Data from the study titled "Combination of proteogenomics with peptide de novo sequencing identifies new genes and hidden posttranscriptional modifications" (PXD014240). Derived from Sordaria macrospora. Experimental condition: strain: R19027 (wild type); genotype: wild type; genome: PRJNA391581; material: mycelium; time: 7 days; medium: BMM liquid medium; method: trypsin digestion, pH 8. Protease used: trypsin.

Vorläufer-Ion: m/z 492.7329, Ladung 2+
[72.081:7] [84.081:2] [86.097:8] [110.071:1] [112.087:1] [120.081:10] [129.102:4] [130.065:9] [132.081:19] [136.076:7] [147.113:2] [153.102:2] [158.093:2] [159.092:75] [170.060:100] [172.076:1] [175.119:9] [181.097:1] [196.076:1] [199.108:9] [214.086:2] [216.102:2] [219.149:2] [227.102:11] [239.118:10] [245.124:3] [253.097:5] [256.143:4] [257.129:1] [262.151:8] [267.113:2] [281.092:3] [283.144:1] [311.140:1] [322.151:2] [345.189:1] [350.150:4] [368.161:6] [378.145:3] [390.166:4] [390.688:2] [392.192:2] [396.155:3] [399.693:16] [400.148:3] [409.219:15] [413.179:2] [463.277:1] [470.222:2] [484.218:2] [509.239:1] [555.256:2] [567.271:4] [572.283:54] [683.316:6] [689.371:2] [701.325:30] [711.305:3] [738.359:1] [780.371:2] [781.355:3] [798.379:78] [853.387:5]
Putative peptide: WPEYFSR
Posterior probability: 0.99
Chemical formula: C48H61N11O12
Explained intensity: 61%
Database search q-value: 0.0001
Protein match: O-methyltransferase C-terminal domain-containing protein (SMACR_07609, A0A8S8ZZM5)
Protein positions: 264-270
Observed mass: 983.451 Da
Order not shown by the fragments: none
Peaks accounted for: 175.119 = y1, 262.151 = y2, 409.219 = y3, 572.283 = y4, 701.325 = y5, 798.379 = y6, 399.693 = y6^2+, 413.179 = b3, 158.093 = y1-17, 245.124 = y2-17, 392.192 = y3-17, 555.256 = y4-17, 683.316 = y5-18, 780.371 = y6-18, 781.355 = y6-17, 390.688 = y6-18^2+, 256.143 = a2, 484.218 = precursor-17^2+, 199.108 = internal-PE-28, 227.102 = internal-PE, 283.144 = internal-YF-28, 311.140 = internal-YF, 390.166 = internal-PEY, 112.087 = immonium R-17, 120.081 = immonium F, 136.076 = immonium Y, 159.092 = immonium W